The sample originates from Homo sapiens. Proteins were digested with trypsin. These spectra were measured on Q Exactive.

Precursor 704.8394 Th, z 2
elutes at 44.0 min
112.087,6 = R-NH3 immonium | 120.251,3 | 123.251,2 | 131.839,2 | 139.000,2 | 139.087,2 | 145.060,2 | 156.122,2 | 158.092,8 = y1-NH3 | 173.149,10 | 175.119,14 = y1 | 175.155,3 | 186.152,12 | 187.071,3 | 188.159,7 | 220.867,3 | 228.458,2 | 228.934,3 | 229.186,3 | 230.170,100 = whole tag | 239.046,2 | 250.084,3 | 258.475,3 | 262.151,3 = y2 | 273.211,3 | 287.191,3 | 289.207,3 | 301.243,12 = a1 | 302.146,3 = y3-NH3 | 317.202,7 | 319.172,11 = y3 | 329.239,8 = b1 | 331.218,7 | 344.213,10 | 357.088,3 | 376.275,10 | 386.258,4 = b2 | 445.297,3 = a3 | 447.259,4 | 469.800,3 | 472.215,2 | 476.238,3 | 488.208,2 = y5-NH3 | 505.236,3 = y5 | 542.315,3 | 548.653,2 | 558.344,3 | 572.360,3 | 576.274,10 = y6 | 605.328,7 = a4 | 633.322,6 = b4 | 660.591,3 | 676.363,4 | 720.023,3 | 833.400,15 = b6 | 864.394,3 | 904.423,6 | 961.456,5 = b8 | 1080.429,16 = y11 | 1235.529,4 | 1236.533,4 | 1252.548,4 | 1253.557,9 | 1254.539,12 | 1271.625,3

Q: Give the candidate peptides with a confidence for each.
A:
  (tmt)-VGSC(cam)AEAGEGSR	0.99

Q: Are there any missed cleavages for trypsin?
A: No.

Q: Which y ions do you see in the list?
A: y1, y2, y3, y5, y6 and y11.

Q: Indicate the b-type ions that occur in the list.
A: b1, b2, b4, b6 and b8.